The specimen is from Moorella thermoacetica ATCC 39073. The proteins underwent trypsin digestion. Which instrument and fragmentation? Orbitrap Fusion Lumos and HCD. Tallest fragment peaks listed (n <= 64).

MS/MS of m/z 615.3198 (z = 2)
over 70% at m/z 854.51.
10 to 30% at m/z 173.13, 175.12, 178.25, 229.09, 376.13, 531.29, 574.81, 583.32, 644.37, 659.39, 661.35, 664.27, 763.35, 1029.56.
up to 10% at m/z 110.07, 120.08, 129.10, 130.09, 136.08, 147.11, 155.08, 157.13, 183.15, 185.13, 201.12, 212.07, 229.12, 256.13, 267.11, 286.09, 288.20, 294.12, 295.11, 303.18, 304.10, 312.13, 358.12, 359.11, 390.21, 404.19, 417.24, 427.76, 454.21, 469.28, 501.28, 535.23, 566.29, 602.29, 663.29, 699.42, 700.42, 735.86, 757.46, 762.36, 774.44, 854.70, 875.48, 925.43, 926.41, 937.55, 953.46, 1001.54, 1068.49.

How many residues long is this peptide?
Number of residues: 10.

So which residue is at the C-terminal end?
Arginine (R).

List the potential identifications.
{"NNM[Oxidation]PILNEIR": "high"}

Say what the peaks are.
y1 175.12
y2 288.20
y3 417.24
y4 531.29
y5 644.37
y6 757.46
y7 854.51
y7++ 427.76
y8 1001.54
y8++ 501.28
b2 229.09
b3 376.13
y8-CH4SO 937.55
y8-CH4SO++ 469.28
b2-NH3 212.07
b3-CH4SO 312.13
b3-H2O 358.12
b3-NH3 359.11
precursor-CH4SO++ 583.32
Probable second peptide in the scan: TVGPTLGADSLAK/2 at m/z 615.34, with y1 147.11, b2 201.12, y7 661.35, y8 774.44, y9 875.48, y11 1029.56